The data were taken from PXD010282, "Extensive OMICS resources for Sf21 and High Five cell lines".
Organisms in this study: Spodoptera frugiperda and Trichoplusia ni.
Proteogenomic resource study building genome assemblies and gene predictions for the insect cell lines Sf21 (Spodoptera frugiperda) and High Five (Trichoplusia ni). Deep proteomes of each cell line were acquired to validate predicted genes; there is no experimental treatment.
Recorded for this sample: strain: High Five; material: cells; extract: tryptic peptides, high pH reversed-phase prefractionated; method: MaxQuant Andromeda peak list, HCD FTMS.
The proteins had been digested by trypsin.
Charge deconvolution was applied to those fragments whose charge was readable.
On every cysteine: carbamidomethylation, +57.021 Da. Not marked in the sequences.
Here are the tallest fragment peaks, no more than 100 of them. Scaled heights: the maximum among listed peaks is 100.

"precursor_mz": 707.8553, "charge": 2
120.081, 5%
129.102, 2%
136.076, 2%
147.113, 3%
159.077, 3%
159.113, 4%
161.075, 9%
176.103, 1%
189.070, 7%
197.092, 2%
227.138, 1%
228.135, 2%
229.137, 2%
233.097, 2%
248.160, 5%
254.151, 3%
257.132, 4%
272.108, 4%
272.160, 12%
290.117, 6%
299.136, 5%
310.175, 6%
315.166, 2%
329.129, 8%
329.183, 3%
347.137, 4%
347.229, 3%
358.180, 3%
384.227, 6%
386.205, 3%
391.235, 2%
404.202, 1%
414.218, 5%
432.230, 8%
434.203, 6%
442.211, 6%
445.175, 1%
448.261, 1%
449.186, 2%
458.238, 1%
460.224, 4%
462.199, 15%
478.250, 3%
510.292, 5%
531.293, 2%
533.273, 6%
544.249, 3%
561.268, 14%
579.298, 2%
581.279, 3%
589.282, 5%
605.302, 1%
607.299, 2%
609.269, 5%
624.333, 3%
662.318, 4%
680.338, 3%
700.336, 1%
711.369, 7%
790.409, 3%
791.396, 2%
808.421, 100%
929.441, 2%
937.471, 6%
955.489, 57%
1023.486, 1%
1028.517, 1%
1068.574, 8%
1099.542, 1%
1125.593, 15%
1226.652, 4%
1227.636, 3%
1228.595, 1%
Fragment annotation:
- y1 +K, 147.113
- y2 +T, 248.160
- y3 +V, 347.229
- y4 +Y, 510.292
- y5 +N, 624.333
- y6 +S, 711.369
- y7 +P, 808.421
- y8 +F, 955.489
- y8++, 478.250
- y9 +L, 1068.574
- y10 +G, 1125.593
- y11 +T, 1226.652
- b2 +GM, 189.070
- b3 +T, 290.117
- b4 +G, 347.137
- b5 +L, 460.224
- y1-H2O, 129.102
- y7-H2O, 790.409
- y7-NH3, 791.396
- y8-H2O, 937.471
- b3-H2O, 272.108
- b4-H2O, 329.129
- b5-H2O, 442.211
- b6-H2O, 589.282
- a2, 161.075
- a5, 432.230
- TG internal, 159.077
- MT internal, 233.097
- TGL-H2O internal, 254.151
- TGL internal, 272.160
- PSN internal, 299.136
- PSNY internal, 462.199
- PSNYV internal, 561.268
- PSNYVT internal, 662.318
- immonium F, 120.081
- immonium Y, 136.076
ID: GMTGLFPSNYVTK (confidence 0.99)
Share of listed intensity explained: 78%
Bonds covered: 11 of 12
Precursor neutral mass: 1413.696 Da
Order taken from the database: G1-M2